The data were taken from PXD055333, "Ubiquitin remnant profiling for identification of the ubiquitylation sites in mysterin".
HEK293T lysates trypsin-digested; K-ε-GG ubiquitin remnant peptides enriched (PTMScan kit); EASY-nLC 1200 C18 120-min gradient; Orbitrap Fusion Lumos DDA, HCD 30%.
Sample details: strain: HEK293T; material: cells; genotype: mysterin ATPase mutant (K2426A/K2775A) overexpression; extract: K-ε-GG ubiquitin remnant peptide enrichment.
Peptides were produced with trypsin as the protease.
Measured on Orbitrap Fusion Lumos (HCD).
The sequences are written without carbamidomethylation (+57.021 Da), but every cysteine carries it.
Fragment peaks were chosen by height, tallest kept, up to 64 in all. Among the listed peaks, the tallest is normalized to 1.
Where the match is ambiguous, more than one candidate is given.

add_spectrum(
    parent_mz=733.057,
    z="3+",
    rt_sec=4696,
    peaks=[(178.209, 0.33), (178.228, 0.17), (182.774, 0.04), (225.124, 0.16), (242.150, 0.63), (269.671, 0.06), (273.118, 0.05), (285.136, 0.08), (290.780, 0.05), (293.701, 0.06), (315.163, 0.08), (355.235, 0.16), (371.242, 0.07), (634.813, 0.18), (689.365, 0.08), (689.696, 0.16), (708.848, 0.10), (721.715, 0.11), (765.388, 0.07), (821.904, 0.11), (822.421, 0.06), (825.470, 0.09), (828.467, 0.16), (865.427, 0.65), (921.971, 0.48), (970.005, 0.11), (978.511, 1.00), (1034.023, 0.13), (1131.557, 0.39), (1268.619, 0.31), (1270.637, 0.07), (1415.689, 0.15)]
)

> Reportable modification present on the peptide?
Reportable modification: yes; a diglycine remnant of ubiquitin on K13.

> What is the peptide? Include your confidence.
  LQLLSNLFHGMDK[GG]NTPVR (99%)

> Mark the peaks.
225.124 (b2-17), 242.150 (b2), 285.136 (int(FH)), 355.235 (b3), 371.242 (y3), 634.813 (y10^2), 821.904 (y13^2), 828.467 (y6), 865.427 (y14^2), 921.971 (y15^2), 970.005 (y16-17^2), 978.511 (y16^2), 1034.023 (y17-17^2), 1131.557 (y9), 1268.619 (y10), 1415.689 (y11)